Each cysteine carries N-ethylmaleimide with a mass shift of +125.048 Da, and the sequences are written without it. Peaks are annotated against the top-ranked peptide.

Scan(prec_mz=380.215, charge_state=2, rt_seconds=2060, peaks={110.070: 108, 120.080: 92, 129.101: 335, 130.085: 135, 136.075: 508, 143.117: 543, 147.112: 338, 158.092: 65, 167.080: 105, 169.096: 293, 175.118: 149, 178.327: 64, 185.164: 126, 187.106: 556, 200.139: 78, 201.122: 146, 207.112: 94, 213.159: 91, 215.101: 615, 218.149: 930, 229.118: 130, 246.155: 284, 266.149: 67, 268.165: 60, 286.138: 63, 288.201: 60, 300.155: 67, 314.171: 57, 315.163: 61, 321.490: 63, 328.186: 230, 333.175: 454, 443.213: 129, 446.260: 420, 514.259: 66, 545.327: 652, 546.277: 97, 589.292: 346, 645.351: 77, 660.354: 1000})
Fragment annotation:
y1: 147.112
y2: 218.149
y3: 333.175
y4: 446.260
y5: 545.327
y6: 660.354
b2: 215.101
b3: 314.171
y1-H2O: 129.101
y1-NH3: 130.085
y2-H2O: 200.139
y2-NH3: 201.122
y3-H2O: 315.163
a2: 187.106
internal-VL-CO: 185.164
internal-VL: 213.159
internal-LD: 229.118
internal-LDA: 300.155
internal-DVL: 328.186
internal-DVLD: 443.213
Interpretation: VDVLDAK (99%)
Calculated monoisotopic mass: 758.4174 Da; Share of listed intensity explained: 67%; Bond coverage: 6 of 6; Stretches of unproven order: none

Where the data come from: Species in the dataset: Yarrowia lipolytica and Rhodotorula toruloides. Sample conditions: strain: IFO0880; material: cells; method: label-free data-dependent acquisition, Orbitrap Fusion Lumos. Protease: trypsin. For these spectra the fragmentation method was HCD.